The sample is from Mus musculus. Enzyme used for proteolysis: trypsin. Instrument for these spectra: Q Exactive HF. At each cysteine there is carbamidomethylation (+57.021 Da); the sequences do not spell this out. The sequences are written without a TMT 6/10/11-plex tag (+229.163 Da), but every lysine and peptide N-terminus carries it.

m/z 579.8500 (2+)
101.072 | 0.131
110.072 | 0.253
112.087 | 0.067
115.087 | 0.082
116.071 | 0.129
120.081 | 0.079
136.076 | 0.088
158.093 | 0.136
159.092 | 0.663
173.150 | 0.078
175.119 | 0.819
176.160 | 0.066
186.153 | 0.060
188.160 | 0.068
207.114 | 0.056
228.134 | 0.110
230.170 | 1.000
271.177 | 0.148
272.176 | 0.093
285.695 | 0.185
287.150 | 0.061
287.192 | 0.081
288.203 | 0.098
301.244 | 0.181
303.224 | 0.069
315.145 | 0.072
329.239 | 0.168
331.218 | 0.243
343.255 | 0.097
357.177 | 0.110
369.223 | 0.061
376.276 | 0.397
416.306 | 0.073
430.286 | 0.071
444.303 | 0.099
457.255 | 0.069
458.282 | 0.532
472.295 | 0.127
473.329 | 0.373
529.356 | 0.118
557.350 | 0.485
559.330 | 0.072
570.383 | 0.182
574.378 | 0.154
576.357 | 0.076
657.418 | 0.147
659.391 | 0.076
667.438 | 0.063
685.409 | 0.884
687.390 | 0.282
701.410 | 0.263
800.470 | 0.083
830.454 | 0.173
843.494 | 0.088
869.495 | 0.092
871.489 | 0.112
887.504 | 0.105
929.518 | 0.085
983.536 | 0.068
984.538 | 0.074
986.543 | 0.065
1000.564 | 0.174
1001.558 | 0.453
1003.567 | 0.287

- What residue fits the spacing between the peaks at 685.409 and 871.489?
  The observed gap, 186.080, agrees with the residue mass of tryptophan (W), 186.079.

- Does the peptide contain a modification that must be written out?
  None to report.

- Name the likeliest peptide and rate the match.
  1. VEVQWLR - high, 99%

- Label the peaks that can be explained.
  175.119 = y1, 288.203 = y2, 701.410 = y5, 830.454 = y6, 329.239 = b1, 458.282 = b2, 557.350 = b3, 685.409 = b4, 871.489 = b5, 158.093 = y1-NH3, 271.177 = y2-NH3, 457.255 = y3-NH3, 301.244 = a1, 430.286 = a2, 529.356 = a3, 657.418 = a4, 843.494 = a5, 228.134 = int(VQ), 287.150 = int(QW-CO), 315.145 = int(QW), 357.177 = int(EVQ), 101.072 = Imm-Q, 112.087 = Imm-R-NH3, 159.092 = Imm-W, 230.170 = whole tag